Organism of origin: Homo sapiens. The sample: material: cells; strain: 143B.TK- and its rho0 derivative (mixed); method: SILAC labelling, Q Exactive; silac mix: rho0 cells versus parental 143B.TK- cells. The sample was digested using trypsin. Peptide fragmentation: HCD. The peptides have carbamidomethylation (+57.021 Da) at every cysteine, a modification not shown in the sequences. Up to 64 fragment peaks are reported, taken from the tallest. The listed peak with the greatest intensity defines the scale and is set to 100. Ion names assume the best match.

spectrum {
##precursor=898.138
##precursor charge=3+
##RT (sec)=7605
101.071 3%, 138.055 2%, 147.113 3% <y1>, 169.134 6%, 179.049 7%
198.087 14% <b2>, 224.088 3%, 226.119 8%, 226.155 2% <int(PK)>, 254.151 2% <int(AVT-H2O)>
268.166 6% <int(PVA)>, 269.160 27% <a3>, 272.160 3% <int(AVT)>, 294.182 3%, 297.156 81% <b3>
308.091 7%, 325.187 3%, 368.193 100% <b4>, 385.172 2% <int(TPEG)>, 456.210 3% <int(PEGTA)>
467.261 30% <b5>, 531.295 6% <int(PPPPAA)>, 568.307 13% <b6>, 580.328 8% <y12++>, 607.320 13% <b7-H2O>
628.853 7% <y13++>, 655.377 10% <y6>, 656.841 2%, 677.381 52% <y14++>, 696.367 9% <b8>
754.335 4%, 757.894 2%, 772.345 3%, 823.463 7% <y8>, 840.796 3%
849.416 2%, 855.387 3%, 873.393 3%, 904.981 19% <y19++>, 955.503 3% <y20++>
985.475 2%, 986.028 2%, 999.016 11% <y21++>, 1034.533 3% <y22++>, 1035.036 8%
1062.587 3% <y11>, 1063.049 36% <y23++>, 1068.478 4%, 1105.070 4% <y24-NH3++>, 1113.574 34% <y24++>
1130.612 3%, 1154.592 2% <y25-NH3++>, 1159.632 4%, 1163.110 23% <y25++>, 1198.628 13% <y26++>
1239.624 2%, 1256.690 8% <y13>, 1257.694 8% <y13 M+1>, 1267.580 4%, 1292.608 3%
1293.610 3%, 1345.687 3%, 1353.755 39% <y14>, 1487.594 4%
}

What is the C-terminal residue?
K = lysine.

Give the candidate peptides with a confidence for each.
  [+43.0058]-GPVAVTGASTPEGTAPPPPAAPAPPKGEK (secure)

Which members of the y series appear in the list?
y1, y6, y8, y11, y12, y13, y14, y19, y20, y21, y22, y23, y24, y25 and y26.

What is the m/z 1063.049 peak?
At m/z 1063.049 the ion is y23++, which denotes the last 23 residues (GASTPEGTAPPPPAAPAPPKGEK), charge 2+.

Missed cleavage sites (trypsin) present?
Missed sites: 1, after K26.

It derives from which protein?
Nonsense-mediated mRNA decay factor SMG9 (SMG9, Q9H0W8), residues 109 to 137.